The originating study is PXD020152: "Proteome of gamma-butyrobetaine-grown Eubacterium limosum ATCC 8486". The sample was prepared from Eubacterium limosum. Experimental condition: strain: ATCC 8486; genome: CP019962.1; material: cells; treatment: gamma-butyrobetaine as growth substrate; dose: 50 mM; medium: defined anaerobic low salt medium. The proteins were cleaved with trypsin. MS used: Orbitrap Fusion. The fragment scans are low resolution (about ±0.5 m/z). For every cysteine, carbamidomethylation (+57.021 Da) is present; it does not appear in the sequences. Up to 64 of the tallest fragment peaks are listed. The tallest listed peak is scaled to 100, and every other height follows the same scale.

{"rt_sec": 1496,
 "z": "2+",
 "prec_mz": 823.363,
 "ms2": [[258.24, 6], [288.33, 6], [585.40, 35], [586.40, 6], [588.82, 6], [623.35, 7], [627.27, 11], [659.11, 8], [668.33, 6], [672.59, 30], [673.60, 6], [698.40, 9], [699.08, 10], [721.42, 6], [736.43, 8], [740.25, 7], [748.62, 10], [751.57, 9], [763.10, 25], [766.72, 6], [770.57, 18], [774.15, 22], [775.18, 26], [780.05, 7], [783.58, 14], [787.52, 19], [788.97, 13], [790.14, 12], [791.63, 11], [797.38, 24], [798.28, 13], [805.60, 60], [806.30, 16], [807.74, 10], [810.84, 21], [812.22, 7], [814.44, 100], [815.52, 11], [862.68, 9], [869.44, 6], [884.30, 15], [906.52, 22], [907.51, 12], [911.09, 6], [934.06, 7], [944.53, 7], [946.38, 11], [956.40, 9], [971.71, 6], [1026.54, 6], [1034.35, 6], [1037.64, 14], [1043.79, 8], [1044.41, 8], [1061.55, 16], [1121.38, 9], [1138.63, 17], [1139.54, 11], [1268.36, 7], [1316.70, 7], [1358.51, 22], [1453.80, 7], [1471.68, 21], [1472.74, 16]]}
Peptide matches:
* SYQETMSM[Oxidation]SPEAIR: very strong, 98%
PTMs: oxidation on M8
Theoretical neutral mass: 1644.7124 Da
Cleavages seen: 9 of 13
Taxon: Eubacterium limosum
Fragment ions: y2 288.33; y5 585.40; y6 672.59; y8 906.52; y9 1037.64; y10 1138.63; y12++ 698.40; y13++ 780.05; b6 740.25; b9 1061.55; b12 1358.51; b13 1471.68; b8-H2O 956.40; b9-NH3 1044.41; b13-H2O 1453.80; parent-H2O++ 814.44; y5 13C 586.40; y6 13C 673.60; y8 13C 907.51; y10 13C 1139.54; b13 13C 1472.74